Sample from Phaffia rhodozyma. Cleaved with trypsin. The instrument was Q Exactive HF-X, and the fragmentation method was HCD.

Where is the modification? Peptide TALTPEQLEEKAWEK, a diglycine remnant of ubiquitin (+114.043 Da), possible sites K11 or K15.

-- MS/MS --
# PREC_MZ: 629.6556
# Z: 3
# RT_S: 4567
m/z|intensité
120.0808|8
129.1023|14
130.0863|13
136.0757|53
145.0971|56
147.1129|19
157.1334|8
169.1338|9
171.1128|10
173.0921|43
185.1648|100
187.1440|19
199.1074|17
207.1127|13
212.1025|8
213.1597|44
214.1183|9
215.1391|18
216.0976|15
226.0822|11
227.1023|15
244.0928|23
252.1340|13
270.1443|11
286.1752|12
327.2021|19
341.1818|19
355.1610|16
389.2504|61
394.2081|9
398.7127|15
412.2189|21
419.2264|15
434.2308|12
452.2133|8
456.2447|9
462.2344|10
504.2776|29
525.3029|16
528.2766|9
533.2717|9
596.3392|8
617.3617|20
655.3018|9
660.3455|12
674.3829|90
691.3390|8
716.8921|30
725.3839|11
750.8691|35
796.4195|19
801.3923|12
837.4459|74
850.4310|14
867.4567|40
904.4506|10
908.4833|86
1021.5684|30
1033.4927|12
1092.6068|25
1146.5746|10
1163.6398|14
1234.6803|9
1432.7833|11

The answer is K11, corresponding to TALTPEQLEEK[+114.0429]AWEK. Compatible with y1 at 147.1129, y3 at 462.2344 and y4 at 533.2717: K11. Not compatible: K15.

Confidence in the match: 99%
Fragment annotation: a2 = 145.0971, b2 = 173.0921, y11^2+ = 750.8691, y1 = 147.1129, int. PEQ = 355.1610, y1-H2O = 129.1023, y1-NH3 = 130.0863, y7 = 1033.4927, b3 = 286.1752, y12^2+ = 801.3923, y8 = 1146.5746, y3 = 462.2344, y6 = 904.4506, y4 = 533.2717